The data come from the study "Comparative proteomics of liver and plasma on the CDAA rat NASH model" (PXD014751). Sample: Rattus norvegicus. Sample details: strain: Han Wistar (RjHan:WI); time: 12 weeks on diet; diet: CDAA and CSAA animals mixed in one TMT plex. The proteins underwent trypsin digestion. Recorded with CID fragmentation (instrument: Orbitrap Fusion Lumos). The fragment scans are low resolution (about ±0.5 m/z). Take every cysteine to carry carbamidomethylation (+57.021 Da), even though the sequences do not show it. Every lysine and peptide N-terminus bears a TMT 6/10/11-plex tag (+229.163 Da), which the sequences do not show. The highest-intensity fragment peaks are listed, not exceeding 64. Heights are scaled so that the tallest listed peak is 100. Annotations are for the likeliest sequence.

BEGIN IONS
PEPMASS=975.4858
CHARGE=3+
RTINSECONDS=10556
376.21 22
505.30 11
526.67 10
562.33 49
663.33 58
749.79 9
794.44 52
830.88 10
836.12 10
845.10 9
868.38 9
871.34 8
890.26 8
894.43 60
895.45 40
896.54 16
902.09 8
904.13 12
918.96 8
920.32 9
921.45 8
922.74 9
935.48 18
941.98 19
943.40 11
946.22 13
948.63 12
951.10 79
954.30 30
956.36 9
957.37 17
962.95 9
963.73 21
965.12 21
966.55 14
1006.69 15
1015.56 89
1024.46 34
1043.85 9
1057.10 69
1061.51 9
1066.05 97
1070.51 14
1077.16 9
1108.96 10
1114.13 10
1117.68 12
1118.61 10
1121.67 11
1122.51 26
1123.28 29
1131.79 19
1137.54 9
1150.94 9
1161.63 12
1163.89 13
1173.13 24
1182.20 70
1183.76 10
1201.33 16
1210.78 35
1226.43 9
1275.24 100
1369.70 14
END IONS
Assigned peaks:
m/z 376.21: y1
m/z 505.30: y2
m/z 562.33: y3
m/z 663.33: y4
m/z 794.44: y5
m/z 895.45: y6
m/z 1024.46: y7
m/z 1137.54: y8
m/z 871.34: y13^2
m/z 1070.51: b7
m/z 1183.76: b8
m/z 1369.70: b10
m/z 749.79: b11^2
m/z 894.43: b13^2
m/z 951.10: b14^2
m/z 1015.56: b15^2
m/z 1066.05: b16^2
m/z 1131.79: b17^2
m/z 1182.20: b18^2
m/z 1210.78: b19^2
m/z 1275.24: b20^2
m/z 918.96: y14-H2O^2
m/z 941.98: b14-H2O^2
m/z 1057.10: b16-H2O^2
m/z 1122.51: b17-H2O^2
m/z 1173.13: b18-H2O^2
m/z 896.54: y6 13C
Leading candidate: VIHNEFTLGEECELETMTGEK
Match confidence: 99%
Close rivals: none close
PTMs: only the fixed ones | Elemental formula: C120[13C]8H204N28[15N]2O43S2 | Mass error: +0.2 ppm | Explained intensity: 69% | Cleavages seen: 12 of 20 | From protein: Fatty acid-binding protein, liver (Fabp1, P02692) | Protein's organism: Rattus norvegicus | Neutral mass: 2923.436 Da | Order not fixed by the main ion series: V1-T7, G9-E10, C12-E13